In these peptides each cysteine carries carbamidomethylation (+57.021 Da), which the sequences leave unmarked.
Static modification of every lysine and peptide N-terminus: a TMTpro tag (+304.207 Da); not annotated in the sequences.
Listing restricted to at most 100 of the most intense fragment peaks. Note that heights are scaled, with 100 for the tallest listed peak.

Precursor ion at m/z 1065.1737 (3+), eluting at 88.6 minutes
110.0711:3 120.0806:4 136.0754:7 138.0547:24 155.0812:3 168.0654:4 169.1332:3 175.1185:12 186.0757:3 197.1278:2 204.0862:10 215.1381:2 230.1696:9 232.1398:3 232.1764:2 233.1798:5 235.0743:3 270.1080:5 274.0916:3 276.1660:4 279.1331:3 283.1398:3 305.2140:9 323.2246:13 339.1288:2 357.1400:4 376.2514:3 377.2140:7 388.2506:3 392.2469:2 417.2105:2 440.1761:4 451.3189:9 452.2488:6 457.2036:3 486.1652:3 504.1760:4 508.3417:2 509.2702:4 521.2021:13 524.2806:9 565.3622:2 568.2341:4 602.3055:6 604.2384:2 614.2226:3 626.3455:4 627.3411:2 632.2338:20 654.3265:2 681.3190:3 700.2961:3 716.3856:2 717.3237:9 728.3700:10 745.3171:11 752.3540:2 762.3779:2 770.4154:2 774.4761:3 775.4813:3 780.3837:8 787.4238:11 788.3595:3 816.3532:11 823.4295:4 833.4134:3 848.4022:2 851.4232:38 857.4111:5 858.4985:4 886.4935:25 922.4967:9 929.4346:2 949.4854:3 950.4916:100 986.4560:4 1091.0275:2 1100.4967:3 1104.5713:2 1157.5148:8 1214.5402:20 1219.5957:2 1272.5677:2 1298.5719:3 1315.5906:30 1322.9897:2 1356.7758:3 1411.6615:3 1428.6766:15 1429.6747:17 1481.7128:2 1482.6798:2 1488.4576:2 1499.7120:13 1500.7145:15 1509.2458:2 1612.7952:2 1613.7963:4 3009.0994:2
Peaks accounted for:
120.08 imm F
155.08 int(GP)
169.13 int(VP-CO)
175.12 y1
197.13 int(VP)
215.14 int(IT)
235.07 int(SM[+15.9949])
270.11 int(PGD)
276.17 y2
305.21 cleaved tag
357.14 int(PGDS)
377.21 y3
452.25 b1
504.18 int(PGDSM[+15.9949])
509.27 b2
524.28 y4
632.23 int(PGDSM[+15.9949]Q)
654.33 y5-NH3
716.39 b5-CH4SO
728.37 y6
762.38 b5-H2O
780.38 b5
787.42 b6-CH4SO
823.43 a6
833.41 b6-H2O
851.42 b6
857.41 y7
886.49 b7-CH4SO
922.50 a7
950.49 b7
986.46 y8
1100.50 y9
1104.57 b9
1157.51 y10
1214.54 y11
1219.60 b10
1298.57 y12-NH3
1315.59 y12
1428.68 y13
1429.67 y13 isotope
1482.68 y14-NH3
1499.71 y14
1500.71 y14 isotope
1612.80 y15
1613.80 y15 isotope
Potential peptides:
1) M[+15.9949]GPSSAVPGDSM[+15.9949]QLAITGGNEEGFFTTR (confident, 99%)
Modified residues: oxidation on M1 and oxidation on M12
Share of listed intensity explained: 65%
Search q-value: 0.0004
Precursor neutral mass: 3192.499 Da

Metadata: The sample analysed here came from Homo sapiens. Peptides were produced with trypsin as the protease. The instrument in this experiment was Orbitrap Exploris 480; ions were fragmented by HCD.